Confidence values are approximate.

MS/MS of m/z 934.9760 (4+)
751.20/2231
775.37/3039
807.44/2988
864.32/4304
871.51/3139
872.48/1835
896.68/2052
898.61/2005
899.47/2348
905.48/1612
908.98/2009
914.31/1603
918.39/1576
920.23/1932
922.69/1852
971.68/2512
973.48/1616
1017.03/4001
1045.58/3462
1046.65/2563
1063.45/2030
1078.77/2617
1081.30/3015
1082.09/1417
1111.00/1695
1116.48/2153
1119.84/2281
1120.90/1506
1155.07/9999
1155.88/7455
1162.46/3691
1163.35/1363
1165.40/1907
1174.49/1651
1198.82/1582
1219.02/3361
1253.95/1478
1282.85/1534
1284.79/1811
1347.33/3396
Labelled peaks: [(871.51, "y7"), (1045.58, "y8 +C[Propionamide]"), (1253.95, "y21++"), (1078.77, "y27+++"), (1116.48, "y28+++ +L"), (751.20, "b13++"), (864.32, "b15++ +LI"), (899.47, "b16++ +A"), (1017.03, "b18++ +FS"), (1162.46, "b20++ +QY"), (775.37, "b20+++"), (1219.02, "b21++ +L"), (1282.85, "b22++ +Q"), (973.48, "b17++ or y24+++"), (872.48, "y7 iso1"), (1046.65, "y8 iso1")]
Candidates, best first:
1. FKDLGEEHFKGLVLIAFSQYLQQC[Propionamide]PFDEHVK (very likely)
Mods: propionamide on C24
Molecular formula: C174H258N42O48S
Theoretical neutral mass: 3735.8759 Da
Precursor mass error: -0.3 ppm
Share of listed intensity explained: 41%
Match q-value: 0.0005
Organism: Bos taurus

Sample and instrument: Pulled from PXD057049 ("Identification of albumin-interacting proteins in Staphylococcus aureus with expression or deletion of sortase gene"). Taxon: Staphylococcus aureus. Recorded for this sample: genotype: srtA deletion; treatment: albumin bait; extract: albumin pull-down. The digestion used trypsin. Mass spectrometer LTQ Orbitrap Elite, fragmentation CID. The fragment scans are low resolution (about ±0.5 m/z).